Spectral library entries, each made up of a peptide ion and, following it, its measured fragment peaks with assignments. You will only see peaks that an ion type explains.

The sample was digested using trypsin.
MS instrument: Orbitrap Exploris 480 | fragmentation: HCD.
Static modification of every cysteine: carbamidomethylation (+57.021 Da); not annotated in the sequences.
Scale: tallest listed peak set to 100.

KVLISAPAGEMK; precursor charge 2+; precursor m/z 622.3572
• {129.102, 100%} <y1-H2O>
• {130.086, 11%} <y1-NH3>
• {147.112, 21%} <y1>
• {211.144, 5%} <b2-NH3>
• {228.172, 6%} <b2>
• {278.155, 5%} <y2>
• {341.253, 6%} <b3>
• {464.218, 4%} <y4>
• {483.789, 6%} <b10 2+>
• {632.305, 25%} <y6>
• {703.338, 7%} <y7>
• {790.374, 24%} <y8>
• {903.457, 14%} <y9>
• {966.567, 13%} <b10>
• {1016.545, 35%} <y10>
• {1115.606, 8%} <y11>
Reliability: 0.99